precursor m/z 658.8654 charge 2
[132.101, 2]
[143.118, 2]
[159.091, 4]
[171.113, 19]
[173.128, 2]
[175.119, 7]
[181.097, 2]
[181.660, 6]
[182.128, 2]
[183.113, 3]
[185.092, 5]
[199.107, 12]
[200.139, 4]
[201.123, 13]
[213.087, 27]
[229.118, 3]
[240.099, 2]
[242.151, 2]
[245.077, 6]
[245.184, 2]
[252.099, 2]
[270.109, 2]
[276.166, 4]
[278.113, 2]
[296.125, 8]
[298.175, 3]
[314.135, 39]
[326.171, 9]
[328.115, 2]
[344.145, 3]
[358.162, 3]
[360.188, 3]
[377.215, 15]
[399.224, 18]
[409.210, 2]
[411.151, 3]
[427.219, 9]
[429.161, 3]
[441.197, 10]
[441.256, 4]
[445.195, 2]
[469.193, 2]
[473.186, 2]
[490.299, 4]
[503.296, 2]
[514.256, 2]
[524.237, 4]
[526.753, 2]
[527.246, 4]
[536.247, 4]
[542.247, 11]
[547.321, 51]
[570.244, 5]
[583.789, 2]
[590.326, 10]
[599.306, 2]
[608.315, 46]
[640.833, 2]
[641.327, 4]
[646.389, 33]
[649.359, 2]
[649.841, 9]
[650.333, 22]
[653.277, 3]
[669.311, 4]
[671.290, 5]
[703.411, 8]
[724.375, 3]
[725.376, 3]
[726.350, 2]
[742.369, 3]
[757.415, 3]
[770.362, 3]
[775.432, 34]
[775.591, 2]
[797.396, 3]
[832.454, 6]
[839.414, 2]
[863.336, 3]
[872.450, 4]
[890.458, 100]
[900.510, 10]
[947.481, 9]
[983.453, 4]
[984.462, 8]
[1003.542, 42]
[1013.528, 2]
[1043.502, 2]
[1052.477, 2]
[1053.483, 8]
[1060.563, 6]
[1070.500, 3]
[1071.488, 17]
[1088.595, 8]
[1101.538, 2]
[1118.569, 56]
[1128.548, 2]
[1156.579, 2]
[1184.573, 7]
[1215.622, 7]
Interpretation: QKLDEISTNIR
Confidence: highly likely, 90%
Calculated monoisotopic mass: 1315.7096 Da
Explained intensity: 5%
Bond coverage: 7 of 10
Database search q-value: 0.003
From protein: ESAT-6-like protein (esxB, A0A0E9A567)
Location: 67-77
Neutral mass: 1315.716 Da
Identified fragments:
| m/z | ion |
|---|---|
| 175.12 | y1 |
| 503.30 | y4 |
| 590.33 | y5 |
| 703.41 | y6 |
| 832.45 | y7 |
| 947.48 | y8 |
| 1060.56 | y9 |
Another precursor seems to contribute: TPDIDEVGITTR (2+), giving b2 199.11, y2 276.17, b3 314.14, y3 377.22, b4 427.22, y4 490.30, b5 542.25, y5 547.32, y6 646.39, b6 671.29, b7 770.36, y7 775.43, y8 890.46, y9 1003.54, y10 1118.57, y11 1215.62

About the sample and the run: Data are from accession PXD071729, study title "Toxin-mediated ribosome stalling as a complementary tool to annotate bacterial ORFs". Sample species: Mycobacterium tuberculosis H37Rv. Digestion was done with trypsin. What were the spectra measured on? Orbitrap Eclipse.